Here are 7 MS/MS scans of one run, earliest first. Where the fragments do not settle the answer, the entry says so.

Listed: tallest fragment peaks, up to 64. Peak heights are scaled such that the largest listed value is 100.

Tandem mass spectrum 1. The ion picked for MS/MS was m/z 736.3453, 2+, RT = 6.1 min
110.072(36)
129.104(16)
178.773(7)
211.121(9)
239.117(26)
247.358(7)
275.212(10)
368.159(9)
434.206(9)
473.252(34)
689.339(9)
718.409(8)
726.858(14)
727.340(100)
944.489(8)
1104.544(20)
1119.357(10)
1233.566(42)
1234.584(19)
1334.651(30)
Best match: HTESGSAITDSPNR, 0.60
Assigned peaks: y4 = 473.252; y6 = 689.339; y11 = 1104.544; y12 = 1233.566; y13 = 1334.651; b2 = 239.117; b3 = 368.159; a2 = 211.121; p-H2O++ = 727.340; immonium H = 110.072

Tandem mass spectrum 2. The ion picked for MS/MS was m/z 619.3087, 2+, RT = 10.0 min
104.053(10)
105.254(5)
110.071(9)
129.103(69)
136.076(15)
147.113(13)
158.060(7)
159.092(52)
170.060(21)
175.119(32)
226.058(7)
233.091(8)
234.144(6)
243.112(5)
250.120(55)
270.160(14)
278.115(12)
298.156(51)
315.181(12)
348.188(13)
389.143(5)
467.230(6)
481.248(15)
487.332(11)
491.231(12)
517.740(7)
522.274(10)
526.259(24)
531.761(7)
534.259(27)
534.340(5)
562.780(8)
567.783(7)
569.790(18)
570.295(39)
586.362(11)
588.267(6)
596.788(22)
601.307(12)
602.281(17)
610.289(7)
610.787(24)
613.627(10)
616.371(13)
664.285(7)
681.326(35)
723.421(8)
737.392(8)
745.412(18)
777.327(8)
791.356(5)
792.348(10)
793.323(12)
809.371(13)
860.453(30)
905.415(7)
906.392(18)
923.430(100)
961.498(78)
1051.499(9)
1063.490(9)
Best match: WKNQFGENSK, 0.99
Chemical formula: C55H80N16O17 | Taxon: Acididesulfobacillus acetoxydans
Assigned peaks: y1 = 147.113; y2 = 234.144; y3 = 348.188; y5 = 534.259; y6 = 681.326; y7 = 809.371; y8 = 923.430; y9 = 1051.499; y9++ = 526.259; b2 = 315.181; y1-H2O = 129.103; y6-NH3 = 664.285; y7-H2O = 791.356; y7-NH3 = 792.348; y8-H2O = 905.415; y8-NH3 = 906.392; y9-NH3++ = 517.740; b2-NH3 = 298.156; p-H2O++ = 610.289; p-NH3++ = 610.787; immonium W = 159.092

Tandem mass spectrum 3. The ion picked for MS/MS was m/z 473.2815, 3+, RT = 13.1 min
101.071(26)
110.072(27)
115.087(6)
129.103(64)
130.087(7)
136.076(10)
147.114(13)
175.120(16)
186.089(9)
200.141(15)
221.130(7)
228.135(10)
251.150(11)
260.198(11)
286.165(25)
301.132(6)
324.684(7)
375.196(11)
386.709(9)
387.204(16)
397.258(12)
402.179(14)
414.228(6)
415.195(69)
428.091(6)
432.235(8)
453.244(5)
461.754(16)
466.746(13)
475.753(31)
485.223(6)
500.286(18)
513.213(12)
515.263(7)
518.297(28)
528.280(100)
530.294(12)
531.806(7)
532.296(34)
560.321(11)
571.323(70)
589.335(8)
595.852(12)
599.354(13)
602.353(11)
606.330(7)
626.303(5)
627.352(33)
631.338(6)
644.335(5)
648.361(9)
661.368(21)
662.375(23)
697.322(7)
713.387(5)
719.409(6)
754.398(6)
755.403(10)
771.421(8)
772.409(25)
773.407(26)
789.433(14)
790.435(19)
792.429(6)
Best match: NLKYSLKPVAER, 0.99
Chemical formula: C64H108N18O18 | Taxon: Acididesulfobacillus acetoxydans
Assigned peaks: y1 = 175.120; y5 = 571.323; y5++ = 286.165; y9++ = 531.806; y10++ = 595.852; b2 = 228.135; b5 = 606.330; b6 = 719.409; a2 = 200.141; immonium Y = 136.076
Apparently also in the isolation window: REEIVQTYHLK, charge 3, m/z 472.60; its peaks: y1 = 147.114; y2 = 260.198; y3 = 397.258; b3 = 415.195; b4 = 528.280; y4 = 560.321; b5 = 627.352; y5 = 661.368; y6 = 789.433

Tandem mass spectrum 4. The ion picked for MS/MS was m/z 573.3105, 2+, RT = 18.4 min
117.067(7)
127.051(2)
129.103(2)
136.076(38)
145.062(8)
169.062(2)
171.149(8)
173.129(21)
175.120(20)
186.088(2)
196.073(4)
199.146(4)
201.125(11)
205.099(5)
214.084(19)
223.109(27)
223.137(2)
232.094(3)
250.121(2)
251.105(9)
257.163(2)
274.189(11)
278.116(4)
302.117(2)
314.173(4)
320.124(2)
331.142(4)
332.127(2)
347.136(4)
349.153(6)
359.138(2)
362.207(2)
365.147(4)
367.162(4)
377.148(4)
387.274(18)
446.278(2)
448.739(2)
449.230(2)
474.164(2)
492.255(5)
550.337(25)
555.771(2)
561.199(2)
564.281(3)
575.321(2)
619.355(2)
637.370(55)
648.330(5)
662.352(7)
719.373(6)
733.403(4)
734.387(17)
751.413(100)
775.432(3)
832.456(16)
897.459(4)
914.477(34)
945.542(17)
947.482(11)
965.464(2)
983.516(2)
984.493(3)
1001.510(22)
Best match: VVDLASDSIAR, 0.90
Chemical formula: C48H84N14O18 | Taxon: Acididesulfobacillus acetoxydans
Assigned peaks: y1 = 175.120; y4 = 446.278; y6 = 648.330; y7 = 719.373; y8 = 832.456; y9 = 947.482; b2 = 199.146; b3 = 314.173; a2 = 171.149
Apparently also in the isolation window: GSSYNSYLVR, charge 2, m/z 573.29; its peaks: b2 = 145.062; b3 = 232.094; y2 = 274.189; y3 = 387.274; y4 = 550.337; y5 = 637.370; y6 = 751.413; y7 = 914.477; y8 = 1001.510

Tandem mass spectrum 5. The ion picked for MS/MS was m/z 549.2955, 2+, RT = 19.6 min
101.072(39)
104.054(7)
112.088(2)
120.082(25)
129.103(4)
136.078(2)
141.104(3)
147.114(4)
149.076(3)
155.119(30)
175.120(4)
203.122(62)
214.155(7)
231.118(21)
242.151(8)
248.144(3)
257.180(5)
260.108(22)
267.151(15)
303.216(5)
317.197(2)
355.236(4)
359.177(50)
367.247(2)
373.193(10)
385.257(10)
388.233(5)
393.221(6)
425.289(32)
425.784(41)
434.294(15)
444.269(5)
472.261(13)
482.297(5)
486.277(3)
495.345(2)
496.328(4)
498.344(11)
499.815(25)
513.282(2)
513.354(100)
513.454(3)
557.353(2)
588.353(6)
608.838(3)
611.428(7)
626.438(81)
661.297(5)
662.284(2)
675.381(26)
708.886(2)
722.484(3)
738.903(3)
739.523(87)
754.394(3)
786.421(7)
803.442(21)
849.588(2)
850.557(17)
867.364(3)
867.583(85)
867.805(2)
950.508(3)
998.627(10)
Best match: FFQSSLAAAR, 0.90
Chemical formula: C50H76N14O14 | Taxon: Acididesulfobacillus acetoxydans
Assigned peaks: y1 = 175.120; y3 = 317.197; y4 = 388.233; y6 = 588.353; y7 = 675.381; y8 = 803.442; y9 = 950.508; y8-NH3 = 786.421; y8-H2O++ = 393.221; a2 = 267.151; immonium Q = 101.072; immonium R-NH3 = 112.088; immonium F = 120.082
Apparently also in the isolation window: VMQILPIRK, charge 2, m/z 549.35; its peaks: y1 = 147.114; b2 = 231.118; y2 = 303.216; b3 = 359.177; b4 = 472.261; y4 = 513.354; y5 = 626.438; y6 = 739.523; y7 = 867.583; y8 = 998.627

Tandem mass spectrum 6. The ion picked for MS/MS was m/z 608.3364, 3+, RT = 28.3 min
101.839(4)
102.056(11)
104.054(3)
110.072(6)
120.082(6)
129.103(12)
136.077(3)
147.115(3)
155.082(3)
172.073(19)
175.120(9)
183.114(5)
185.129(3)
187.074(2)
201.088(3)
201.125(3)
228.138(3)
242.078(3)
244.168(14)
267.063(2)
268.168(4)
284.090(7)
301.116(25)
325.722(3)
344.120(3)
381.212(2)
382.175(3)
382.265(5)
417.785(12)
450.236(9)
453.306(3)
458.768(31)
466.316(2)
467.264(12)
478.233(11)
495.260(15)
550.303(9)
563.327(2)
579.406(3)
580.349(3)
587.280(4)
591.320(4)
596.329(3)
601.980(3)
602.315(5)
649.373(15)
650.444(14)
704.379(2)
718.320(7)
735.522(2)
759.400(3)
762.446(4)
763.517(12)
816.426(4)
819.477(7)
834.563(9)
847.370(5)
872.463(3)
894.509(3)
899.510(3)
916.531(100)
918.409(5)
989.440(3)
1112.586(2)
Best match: IRPVLALAAAEMNGGDPK, 0.99
Chemical formula: C79H135N23O24S | Taxon: Acididesulfobacillus acetoxydans
Assigned peaks: y1 = 147.115; y2 = 244.168; y6 = 587.280; y7 = 718.320; y8 = 847.370; y9 = 918.409; y10 = 989.440; b4 = 466.316; b5 = 579.406; b6 = 650.444; b6++ = 325.722; b7 = 763.517; b7++ = 382.265; b8 = 834.563; b8++ = 417.785; b9++ = 453.306; y1-H2O = 129.103; b3-H2O++ = 175.120; internal NGGD = 344.120; immonium E = 102.056; immonium M = 104.054
Apparently also in the isolation window: NGEPGIVFLDR, charge 2, m/z 608.82; its peaks: b2 = 172.073; b3 = 301.116; y4 = 550.303; y5 = 649.373; y7 = 819.477; y8 = 916.531

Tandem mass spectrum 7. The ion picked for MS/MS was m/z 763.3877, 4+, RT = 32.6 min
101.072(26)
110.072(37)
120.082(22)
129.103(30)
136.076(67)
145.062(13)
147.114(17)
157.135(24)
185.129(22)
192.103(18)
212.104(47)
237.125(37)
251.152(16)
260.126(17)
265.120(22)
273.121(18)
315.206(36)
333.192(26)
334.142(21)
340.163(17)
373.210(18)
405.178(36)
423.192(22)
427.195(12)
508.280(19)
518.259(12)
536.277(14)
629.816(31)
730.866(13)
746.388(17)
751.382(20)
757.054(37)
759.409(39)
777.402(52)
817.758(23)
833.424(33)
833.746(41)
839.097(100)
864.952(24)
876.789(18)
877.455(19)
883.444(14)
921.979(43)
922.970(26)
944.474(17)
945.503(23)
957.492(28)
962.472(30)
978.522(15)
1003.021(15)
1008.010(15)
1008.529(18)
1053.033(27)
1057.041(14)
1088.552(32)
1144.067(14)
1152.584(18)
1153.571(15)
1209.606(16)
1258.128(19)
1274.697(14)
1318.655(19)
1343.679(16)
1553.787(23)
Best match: YTSALPNQGDLSLHPIGTGPFM[Oxidation]FKEWK, 0.90
Chemical formula: C141H208N34O40S | Taxon: Acididesulfobacillus acetoxydans
Assigned peaks: y1 = 147.114; y2 = 333.192; y11 = 1343.679; y13 = 1553.787; y13++ = 777.402; y19++ = 1088.552; y20++ = 1152.584; y21++ = 1209.606; y22++ = 1258.128; y22+++ = 839.097; y23+++ = 876.789; b2 = 265.120; b4 = 423.192; b5 = 536.277; y1-H2O = 129.103; y20-NH3++ = 1144.067; b3-H2O = 334.142; b4-H2O = 405.178; b5-H2O = 518.259; a2 = 237.125; a5 = 508.280; internal TSA = 260.126; internal PNQ = 340.163; internal TSAL = 373.210; immonium Q = 101.072; immonium H = 110.072; immonium F = 120.082; immonium Y = 136.076
Apparently also in the isolation window: SGQTAGGPITVTFWHSMGGVPAK, charge 3, m/z 762.72; its peaks: b2 = 145.062; b3 = 273.121; y3 = 315.206; y8 = 746.388; y9 = 883.444

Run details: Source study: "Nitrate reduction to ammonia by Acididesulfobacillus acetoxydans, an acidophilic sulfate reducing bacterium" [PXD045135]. Derived from Acididesulfobacillus acetoxydans. Enzymatic digestion was performed using trypsin. Setup: Orbitrap Exploris 480, HCD.